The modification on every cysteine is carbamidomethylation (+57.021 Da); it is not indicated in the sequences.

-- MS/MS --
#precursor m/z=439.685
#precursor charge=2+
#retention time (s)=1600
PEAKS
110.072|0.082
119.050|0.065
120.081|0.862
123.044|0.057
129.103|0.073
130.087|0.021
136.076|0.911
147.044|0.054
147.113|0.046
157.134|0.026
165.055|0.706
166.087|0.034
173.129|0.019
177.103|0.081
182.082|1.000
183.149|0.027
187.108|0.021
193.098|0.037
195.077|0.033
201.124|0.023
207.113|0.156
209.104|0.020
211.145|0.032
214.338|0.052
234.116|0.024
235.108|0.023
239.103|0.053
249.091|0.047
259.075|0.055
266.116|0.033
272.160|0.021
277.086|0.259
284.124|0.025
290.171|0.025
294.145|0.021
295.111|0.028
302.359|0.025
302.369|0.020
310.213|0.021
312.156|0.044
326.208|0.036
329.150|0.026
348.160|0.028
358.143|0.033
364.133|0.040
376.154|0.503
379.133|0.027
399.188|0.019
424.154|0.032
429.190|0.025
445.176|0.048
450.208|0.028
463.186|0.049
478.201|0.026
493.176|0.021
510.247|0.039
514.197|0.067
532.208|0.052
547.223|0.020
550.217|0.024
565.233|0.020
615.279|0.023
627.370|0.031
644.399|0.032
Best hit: M[Oxidation]EVSSFY, probability 98%
Molecular formula: C39H55N7O14S | Explained intensity: 65% | Cleavages seen: 5 of 6 | Specificity: one end was not made by the enzyme
Marked peaks: imm F = 120.081, imm Y = 136.076, y1 = 182.082, internal VS = 187.108, internal SF-CO = 207.113, internal SF = 235.108, a2 = 249.091, b2-H2O = 259.075, b2 = 277.086, b3-CH4SO = 312.156, y2 = 329.150, a3 = 348.160, b3-H2O = 358.143, b3 = 376.154, b4-CH4SO = 399.188, b4-H2O = 445.176, b4 = 463.186, b5-H2O = 532.208, b5 = 550.217

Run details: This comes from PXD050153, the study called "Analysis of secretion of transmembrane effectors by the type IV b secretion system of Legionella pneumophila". The sample was obtained from Legionella pneumophila. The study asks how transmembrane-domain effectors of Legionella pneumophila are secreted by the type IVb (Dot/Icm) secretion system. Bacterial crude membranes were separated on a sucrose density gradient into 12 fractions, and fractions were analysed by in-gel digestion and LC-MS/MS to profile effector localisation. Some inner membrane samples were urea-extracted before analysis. Digestion was done with trypsin. The instrument was Q Exactive, and the fragmentation method was HCD.